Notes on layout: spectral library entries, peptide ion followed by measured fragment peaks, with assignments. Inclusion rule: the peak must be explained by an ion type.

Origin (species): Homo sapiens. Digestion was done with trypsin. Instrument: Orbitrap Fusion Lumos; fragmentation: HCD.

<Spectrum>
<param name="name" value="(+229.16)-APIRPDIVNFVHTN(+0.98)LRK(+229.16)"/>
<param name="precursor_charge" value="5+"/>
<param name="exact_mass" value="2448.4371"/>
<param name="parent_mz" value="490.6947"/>
<peak_mz>110.071 120.081 213.087 230.170 239.114 273.212 301.208 323.235 333.537 334.225 336.131 354.142 376.276 380.748 431.272 440.267 496.809 499.801 546.343 549.335 602.336 603.364 622.871 645.461 676.898 679.891 726.432 843.480 862.497 1205.713</peak_mz>
<int>187 340 26 245 30 22 87 1000 69 31 28 60 149 104 134 656 318 615 220 151 66 865 85 50 340 82 136 35 28 43</int>
<assignment>"immonium H" "immonium F" "PD internal" "cleaved tag" "HT internal" "a(1)" "b(1)" "y(3)++" "y(6)+++" "b(4)++" "HTN(+0.98)-H2O internal" "HTN(+0.98) internal" "y(1)" "y(4)++" "y(5)++" "b(6)++" "b(7)++" "y(6)++" "b(8)++" "y(7)++" "b(14)+++" "b(9)++" "y(8)++" "y(3)" "b(10)++" "y(9)++" "b(11)++" "y(12)++" "b(6)-NH3" "b(9)"</assignment>
</Spectrum>
Confidence: 0.99

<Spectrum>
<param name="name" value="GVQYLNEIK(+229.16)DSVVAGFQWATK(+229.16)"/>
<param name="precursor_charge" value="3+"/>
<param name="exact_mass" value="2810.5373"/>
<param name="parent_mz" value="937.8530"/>
<peak_mz>120.080 136.076 171.113 226.082 228.134 230.170 244.092 357.176 358.265 376.277 477.324 548.361 686.382 686.877 695.382 729.894 730.386 734.440 738.898 779.932 845.470 862.495 1009.557 1049.567 1066.586 1119.634 1137.622 1236.690 1274.741 1335.770 1389.749 1422.781 1537.839</peak_mz>
<int>195 158 83 92 89 462 118 96 120 509 698 779 90 171 402 169 121 1000 336 91 248 438 395 79 883 130 879 611 123 114 85 110 81</int>
<assignment>"immonium F" "immonium Y" "VA internal" "NE-H2O internal" "VQ internal" "cleaved tag" "NE internal" "LNE internal" "y(1)-H2O" "y(1)" "y(2)" "y(3)" "b(10)-H2O++" "b(10)-NH3++" "b(10)++" "b(11)-H2O++" "b(11)-NH3++" "y(4)" "b(11)++" "b(12)-NH3++" "y(5)-NH3" "y(5)" "y(6)" "y(7)-NH3" "y(7)" "y(8)-H2O" "y(8)" "y(9)" "b(9)" "y(10)" "b(10)" "y(11)" "y(12)"</assignment>
</Spectrum>
Confidence: 0.99

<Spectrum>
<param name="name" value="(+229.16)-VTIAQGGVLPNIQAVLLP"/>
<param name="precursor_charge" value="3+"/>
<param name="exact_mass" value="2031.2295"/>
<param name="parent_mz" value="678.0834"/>
<peak_mz>116.070 200.103 212.102 229.154 230.170 299.171 313.187 325.187 329.239 430.286 453.246 524.283 525.354 543.371 614.406 623.352 742.465 799.488 839.481 856.509 927.582 955.577 1051.633 1068.660</peak_mz>
<int>395 91 282 119 99 68 47 279 74 131 284 290 45 397 508 227 244 168 64 1000 141 734 46 846</int>
<assignment>"y(1)" "AQ internal" "PN internal" "y(2)" "cleaved tag" "QAV internal" "IAQ internal" "LPN internal" "b(1)" "b(2)" "PNIQ internal" "PNIQA internal" "b(3)-H2O" "b(3)" "b(4)" "PNIQAV internal" "b(5)" "b(6)" "b(7)-NH3" "b(7)" "a(8)" "b(8)" "b(9)-NH3" "b(9)"</assignment>
</Spectrum>
Confidence: 0.99

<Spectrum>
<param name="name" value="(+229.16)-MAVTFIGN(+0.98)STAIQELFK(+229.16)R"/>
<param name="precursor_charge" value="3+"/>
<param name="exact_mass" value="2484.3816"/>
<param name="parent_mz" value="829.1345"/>
<peak_mz>120.080 175.119 230.170 333.216 361.211 396.767 404.255 432.248 503.321 515.354 525.320 531.315 614.354 632.363 662.419 667.901 668.404 679.447 711.420 711.921 751.436 761.421 768.934 769.434 779.432 792.527 797.444 823.133 823.465 853.983 892.518 904.545 921.568 927.520 949.537 978.044 978.543 1027.578 1028.083 1032.608 1049.633 1063.091 1063.590 1064.560 1156.131 1156.630 1162.712 1233.752 1421.819 1536.859 1593.876</peak_mz>
<int>213 273 579 212 409 184 110 562 126 69 100 554 110 500 74 75 76 66 940 1000 112 204 172 202 617 116 269 135 266 200 397 92 121 121 170 198 367 74 134 110 173 102 158 347 82 133 127 95 104 65 194</int>
<assignment>"immonium F" "y(1)" "cleaved tag" "a(1)" "b(1)" "y(4)++" "a(2)" "b(2)" "a(3)" "y(2)-NH3" "y(6)++" "b(3)" "b(4)-H2O" "b(4)" "y(3)-NH3" "y(9)++" "y(9)++ M+1" "y(3)" "y(10)++" "y(10)++ M+1" "a(5)" "b(5)-H2O" "y(11)++" "y(11)++ M+1" "b(5)" "y(4)" "y(12)++" "parent-H2O+++" "parent-NH3+++" "y(13)++" "b(6)" "y(5)-NH3" "y(5)" "y(14)++" "b(7)" "y(15)++" "y(15)++ M+1" "y(16)++" "y(16)++ M+1" "y(6)-NH3" "y(6)" "y(17)++" "y(17)++ M+1" "b(8)" "b(17)++" "b(17)++ M+1" "y(7)" "y(8)" "y(10)" "y(11)" "y(12)"</assignment>
</Spectrum>
Confidence: 0.99

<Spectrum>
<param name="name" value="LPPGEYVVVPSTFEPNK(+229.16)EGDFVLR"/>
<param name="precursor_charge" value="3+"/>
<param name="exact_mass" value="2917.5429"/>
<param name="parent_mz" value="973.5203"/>
<peak_mz>120.080 136.075 175.118 183.148 211.144 230.170 252.134 284.124 350.133 362.206 381.177 419.193 447.188 449.205 534.340 544.241 546.255 562.247 643.309 645.326 702.396 706.388 728.400 756.384 766.913 835.432 890.970 934.480 935.825 983.016 983.518 1032.549 1082.081 1082.586 1131.615 1132.118 1403.779</peak_mz>
<int>46 39 112 210 102 70 42 275 47 63 187 112 298 42 231 114 265 34 131 203 218 82 34 38 45 42 36 39 133 677 1000 225 121 212 61 114 152</int>
<assignment>"immonium F" "immonium Y" "y(1)" "a(2)" "b(2)" "cleaved tag" "PPG internal" "PGE internal" "GEY internal" "YVV internal" "PPGE internal" "GDFV internal" "PGEY internal" "GEYV internal" "y(4)" "PPGEY internal" "PGEYV internal" "PSTFE internal" "PPGEYV internal" "PGEYVV internal" "y(10)++" "y(6)" "a(7)" "b(7)" "y(11)++" "y(7)" "y(13)++" "y(14)++" "y(23)+++" "y(15)++" "y(15)++ M+1" "y(16)++" "y(17)++" "y(17)++ M+1" "y(18)++" "y(18)++ M+1" "y(10)"</assignment>
</Spectrum>
Confidence: 0.99